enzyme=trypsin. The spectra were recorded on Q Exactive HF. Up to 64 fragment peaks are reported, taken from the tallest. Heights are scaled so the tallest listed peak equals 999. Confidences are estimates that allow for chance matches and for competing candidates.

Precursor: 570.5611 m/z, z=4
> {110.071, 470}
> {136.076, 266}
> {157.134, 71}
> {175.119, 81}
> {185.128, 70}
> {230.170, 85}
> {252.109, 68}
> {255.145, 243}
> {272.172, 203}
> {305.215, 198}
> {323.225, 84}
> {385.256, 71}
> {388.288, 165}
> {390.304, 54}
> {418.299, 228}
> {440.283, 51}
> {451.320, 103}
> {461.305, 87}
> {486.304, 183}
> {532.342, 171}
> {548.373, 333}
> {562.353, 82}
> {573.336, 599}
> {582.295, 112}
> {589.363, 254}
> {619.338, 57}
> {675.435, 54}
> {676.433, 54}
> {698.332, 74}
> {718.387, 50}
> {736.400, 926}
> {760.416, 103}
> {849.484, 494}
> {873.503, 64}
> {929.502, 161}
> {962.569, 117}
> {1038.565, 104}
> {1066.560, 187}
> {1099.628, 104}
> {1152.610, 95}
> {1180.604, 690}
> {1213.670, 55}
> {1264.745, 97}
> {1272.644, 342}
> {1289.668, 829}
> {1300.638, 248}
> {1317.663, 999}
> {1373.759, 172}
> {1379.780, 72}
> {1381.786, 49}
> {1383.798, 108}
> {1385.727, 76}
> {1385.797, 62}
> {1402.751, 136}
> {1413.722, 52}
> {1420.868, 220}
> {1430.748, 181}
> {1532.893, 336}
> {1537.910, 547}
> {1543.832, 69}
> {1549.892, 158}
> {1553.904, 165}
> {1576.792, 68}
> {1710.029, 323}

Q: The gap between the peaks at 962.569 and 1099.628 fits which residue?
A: The residue matching the gap of 137.059 is histidine (H), residue mass 137.059.

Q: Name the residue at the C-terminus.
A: Arginine (R)

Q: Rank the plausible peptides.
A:
  [+304.2071]-LNGPQDHNHLLYSTIPR: firm, 99%

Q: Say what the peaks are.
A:
y(1)	175.119
y(2)	272.172
y(3)	385.256
y(4)	486.304
y(5)	573.336
y(6)	736.400
y(7)	849.484
y(8)	962.569
y(9)	1099.628
y(10)	1213.670
b(1)	418.299
b(2)	532.342
b(3)	589.363
b(6)	929.502
b(7)	1066.560
b(8)	1180.604
b(9)	1317.663
b(10)	1430.748
b(11)	1543.832
y(2)-17	255.145
y(6)-18	718.387
y(13)-17	1576.792
b(8)-17(2+)	582.295
b(9)-17	1300.638
b(10)-17	1413.722
a(1)	390.304
a(7)	1038.565
a(8)	1152.610
a(9)	1289.668
a(10)	1402.751
p(3+)	760.416
internal-HN	252.109
H immonium	110.071
Y immonium	136.076
whole tag	305.215

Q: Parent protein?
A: Catenin delta 1 (Ctnnd1, A0ABK0LIE1), residues 85 to 101.

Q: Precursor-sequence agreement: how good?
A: The deviation from the calculated m/z of 570.5609 is +0.4 ppm.

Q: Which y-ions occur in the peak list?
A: y1, y2, y3, y4, y5, y6, y7, y8, y9 and y10.